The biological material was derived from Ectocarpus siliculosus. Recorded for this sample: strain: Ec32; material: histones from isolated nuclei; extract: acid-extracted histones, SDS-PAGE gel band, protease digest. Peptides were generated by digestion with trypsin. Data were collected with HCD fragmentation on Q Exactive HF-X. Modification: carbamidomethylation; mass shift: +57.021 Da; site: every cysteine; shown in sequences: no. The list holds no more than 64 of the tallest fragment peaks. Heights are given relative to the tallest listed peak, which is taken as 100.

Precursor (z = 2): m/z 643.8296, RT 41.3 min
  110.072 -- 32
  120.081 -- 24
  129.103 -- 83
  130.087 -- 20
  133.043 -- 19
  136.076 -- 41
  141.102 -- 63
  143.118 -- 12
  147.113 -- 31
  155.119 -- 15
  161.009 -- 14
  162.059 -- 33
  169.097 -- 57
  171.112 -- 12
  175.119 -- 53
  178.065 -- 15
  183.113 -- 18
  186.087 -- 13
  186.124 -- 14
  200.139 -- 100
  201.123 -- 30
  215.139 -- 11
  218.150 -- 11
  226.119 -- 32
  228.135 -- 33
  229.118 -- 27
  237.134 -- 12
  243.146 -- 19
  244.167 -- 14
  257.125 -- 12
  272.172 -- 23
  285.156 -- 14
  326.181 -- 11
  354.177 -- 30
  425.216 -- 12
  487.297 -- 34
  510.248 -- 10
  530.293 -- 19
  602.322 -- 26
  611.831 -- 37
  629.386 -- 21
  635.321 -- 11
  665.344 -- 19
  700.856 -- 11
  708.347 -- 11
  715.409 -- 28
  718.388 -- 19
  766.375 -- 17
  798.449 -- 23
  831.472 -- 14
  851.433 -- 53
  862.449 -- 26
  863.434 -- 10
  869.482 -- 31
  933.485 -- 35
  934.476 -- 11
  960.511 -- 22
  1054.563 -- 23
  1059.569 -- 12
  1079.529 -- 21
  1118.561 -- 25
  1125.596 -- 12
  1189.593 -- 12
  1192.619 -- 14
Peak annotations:
mz,ion
175.119,y1 +R
487.297,y4 +ALQ
602.322,y5 +D
715.409,y6 +L
862.449,y7 +M[+15.9949]
933.485,y8 +A
1118.561,y10 +GQ
1189.593,y11 +A
169.097,b2 +PA
226.119,b3 +G
354.177,b4 +Q
425.216,b5 +A
798.449,y7-CH4SO
869.482,y8-CH4SO
1054.563,y10-CH4SO
1125.596,y11-CH4SO
141.102,a2
326.181,a4
611.831,precursor-CH4SO++
635.321,precursor-NH3++
257.125,int. AGQ
Putative IDs: {"PAGQAM[+15.9949]LDALQR": 0.99}
Molecular formula: C53H91N17O18S; Cleavages seen: 9 of 11; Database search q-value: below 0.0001; From protein: Adenylate kinase (adenylate, D7FV44); Position in protein: 2-13; Measured neutral mass: 1285.645 Da; Residues whose order the peaks leave open: A9-Q11